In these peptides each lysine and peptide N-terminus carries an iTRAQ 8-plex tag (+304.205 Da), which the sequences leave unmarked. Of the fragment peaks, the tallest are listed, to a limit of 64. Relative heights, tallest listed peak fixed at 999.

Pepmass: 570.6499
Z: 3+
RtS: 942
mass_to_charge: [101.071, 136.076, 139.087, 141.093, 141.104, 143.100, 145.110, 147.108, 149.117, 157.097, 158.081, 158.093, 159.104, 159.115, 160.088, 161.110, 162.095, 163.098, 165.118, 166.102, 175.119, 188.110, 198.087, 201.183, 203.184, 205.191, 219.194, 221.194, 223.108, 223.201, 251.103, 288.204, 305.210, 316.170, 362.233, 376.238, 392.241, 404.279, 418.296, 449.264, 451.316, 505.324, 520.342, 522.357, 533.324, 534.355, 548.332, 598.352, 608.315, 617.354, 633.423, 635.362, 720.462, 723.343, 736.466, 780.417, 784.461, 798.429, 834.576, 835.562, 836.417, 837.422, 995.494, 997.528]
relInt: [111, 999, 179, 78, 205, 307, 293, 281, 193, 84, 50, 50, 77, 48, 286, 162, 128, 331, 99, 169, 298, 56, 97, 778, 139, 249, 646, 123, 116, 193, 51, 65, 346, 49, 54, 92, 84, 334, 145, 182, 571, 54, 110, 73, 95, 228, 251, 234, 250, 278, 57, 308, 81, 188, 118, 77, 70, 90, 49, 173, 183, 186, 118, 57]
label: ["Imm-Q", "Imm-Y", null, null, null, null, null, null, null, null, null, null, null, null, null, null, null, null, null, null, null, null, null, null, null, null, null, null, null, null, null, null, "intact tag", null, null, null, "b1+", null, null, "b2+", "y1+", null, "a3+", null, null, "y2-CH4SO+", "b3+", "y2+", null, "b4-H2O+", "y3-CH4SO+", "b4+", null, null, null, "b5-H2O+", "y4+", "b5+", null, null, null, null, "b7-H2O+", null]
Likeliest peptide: SGVSYQSVM(+15.99)K (near certain, 99%)
Mods: oxidation on M9
Molecular formula: C60[13C]14H124N18[15N]2O23S
Monoisotopic mass: 1708.9279 Da
Share of listed intensity explained: 34%
Backbone bonds with an ion: 8 of 9
Residues whose order the peaks leave open: S7-V8

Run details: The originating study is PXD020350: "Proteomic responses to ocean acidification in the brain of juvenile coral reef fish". Species sampled: Acanthochromis polyacanthus. Recorded for this sample: material: whole brain; time: juvenile, 5 weeks old; extract: protein, tryptic peptides, SCX fractionated; mixed channels: control and elevated CO2 (short-term, long-term, inter-generational) for sensitive and tolerant parental phenotypes. The protease here was trypsin. Instrument | Q Exactive HF.